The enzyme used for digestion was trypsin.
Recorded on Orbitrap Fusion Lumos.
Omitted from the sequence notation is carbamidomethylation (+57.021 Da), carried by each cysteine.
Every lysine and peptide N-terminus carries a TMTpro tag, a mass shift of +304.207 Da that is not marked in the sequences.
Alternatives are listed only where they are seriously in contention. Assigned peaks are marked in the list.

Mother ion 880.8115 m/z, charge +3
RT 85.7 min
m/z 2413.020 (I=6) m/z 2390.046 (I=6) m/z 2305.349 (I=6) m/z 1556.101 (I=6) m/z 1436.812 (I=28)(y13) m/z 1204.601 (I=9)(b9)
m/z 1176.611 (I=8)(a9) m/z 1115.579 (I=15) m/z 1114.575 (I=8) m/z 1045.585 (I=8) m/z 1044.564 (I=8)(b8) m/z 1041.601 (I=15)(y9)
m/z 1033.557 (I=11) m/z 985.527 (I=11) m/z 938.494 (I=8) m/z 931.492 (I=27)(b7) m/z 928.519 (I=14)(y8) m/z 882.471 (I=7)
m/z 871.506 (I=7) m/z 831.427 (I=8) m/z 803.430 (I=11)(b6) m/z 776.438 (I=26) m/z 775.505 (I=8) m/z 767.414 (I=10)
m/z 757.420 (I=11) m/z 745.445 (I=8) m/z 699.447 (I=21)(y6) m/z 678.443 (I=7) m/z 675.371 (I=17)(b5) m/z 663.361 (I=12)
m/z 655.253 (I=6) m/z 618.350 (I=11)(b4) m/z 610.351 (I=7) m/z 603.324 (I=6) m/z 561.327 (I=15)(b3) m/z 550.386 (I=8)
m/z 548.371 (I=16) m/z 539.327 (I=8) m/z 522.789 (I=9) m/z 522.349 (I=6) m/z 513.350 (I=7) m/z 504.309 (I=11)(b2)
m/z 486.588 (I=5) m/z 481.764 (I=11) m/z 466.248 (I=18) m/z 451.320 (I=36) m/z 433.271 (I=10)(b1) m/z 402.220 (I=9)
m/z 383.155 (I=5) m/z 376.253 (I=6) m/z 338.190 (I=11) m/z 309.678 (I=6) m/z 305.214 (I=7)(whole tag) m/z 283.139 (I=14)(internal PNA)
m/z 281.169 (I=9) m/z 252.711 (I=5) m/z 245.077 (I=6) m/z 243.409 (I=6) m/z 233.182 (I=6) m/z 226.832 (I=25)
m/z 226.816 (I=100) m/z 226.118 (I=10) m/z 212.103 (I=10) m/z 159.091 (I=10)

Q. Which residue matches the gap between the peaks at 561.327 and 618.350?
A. It works out to 57.023, which fits glycine (G) (residue mass 57.021).

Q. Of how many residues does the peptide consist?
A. Its length is 22 residues.

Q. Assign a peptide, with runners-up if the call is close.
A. QAGGGQQLCPNALINDGLLQLR
Match confidence: 99%

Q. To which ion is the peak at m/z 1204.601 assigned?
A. The annotation at m/z 1204.601 is b9, which stands for the first 9 residues (QAGGGQQLC), charge 1+.

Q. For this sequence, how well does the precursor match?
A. The theoretical m/z is 880.8119, which gives an error of -0.4 ppm.

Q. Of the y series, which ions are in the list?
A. y6, y8, y9 and y13.

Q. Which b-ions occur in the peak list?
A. b1, b2, b3, b4, b5, b6, b7, b8 and b9.